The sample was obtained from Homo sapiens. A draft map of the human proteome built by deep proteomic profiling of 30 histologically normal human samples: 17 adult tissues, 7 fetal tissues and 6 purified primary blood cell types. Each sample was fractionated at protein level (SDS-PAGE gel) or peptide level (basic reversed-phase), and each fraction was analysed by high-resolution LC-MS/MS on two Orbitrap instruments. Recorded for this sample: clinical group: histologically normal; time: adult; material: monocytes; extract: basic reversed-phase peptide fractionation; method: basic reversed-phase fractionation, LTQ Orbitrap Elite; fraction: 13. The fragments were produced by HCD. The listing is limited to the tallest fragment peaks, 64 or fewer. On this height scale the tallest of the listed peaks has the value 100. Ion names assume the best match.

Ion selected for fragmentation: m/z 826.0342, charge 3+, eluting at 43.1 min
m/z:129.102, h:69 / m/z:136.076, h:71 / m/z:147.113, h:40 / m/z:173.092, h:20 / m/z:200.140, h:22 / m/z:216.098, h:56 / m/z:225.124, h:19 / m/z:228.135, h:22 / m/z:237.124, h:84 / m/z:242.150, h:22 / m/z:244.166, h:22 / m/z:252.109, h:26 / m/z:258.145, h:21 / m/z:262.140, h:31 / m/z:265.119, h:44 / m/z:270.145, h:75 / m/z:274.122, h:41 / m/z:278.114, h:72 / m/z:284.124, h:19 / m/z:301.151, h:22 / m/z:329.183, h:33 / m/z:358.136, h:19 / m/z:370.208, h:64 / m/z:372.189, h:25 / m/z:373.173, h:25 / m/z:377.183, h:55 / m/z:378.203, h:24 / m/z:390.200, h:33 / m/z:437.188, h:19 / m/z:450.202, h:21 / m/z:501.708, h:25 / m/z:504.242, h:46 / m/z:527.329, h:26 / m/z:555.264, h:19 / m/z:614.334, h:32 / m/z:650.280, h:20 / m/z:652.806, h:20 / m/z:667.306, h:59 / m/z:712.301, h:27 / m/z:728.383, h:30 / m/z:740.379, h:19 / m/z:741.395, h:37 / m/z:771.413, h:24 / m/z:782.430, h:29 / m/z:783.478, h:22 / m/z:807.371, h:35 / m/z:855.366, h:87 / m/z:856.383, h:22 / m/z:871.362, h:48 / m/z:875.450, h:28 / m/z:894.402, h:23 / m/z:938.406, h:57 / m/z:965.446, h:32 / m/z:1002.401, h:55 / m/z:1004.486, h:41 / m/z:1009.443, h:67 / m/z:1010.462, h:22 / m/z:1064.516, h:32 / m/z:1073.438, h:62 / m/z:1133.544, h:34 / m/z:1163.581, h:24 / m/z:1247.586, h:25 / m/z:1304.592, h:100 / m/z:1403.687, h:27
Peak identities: y1 +K (147.11), y2 +D (262.14), y3 +Q (390.20), y4 +N (504.24), y5 +Y (667.31), y7 +GM (855.37), y8 +M[Oxidation] (1002.40), y8 2+ (501.71), y9 +A (1073.44), b2 +TY (265.12), b3 +L (378.20), b5 +VH (614.33), b6 +N (728.38), b7 +F (875.45), b8 +E (1004.49), b9 +E (1133.54), b11 +GG (1247.59), b12 +G (1304.59), b12 2+ (652.81), y1-H2O (129.10), y3-H2O (372.19), y3-NH3 (373.17), y5-NH3 (650.28), y8-CH4SO (938.41), y9-CH4SO (1009.44), a2 (237.12), int GVA (228.14), int HN (252.11), int YN (278.11), int NQD (358.14), Imm-Y (136.08)
Ranking: {"TYLVHNFEEGGGVAM[Oxidation]GMYNQDK": "55%", "TYLVHNFEEGGGVAMGM[Oxidation]YNQDK": "40%"}
Localization is not certain.
Protein: Isocitrate dehydrogenase [NADP] cytoplasmic (IDH1, O75874)
Measured neutral mass: 2475.081 Da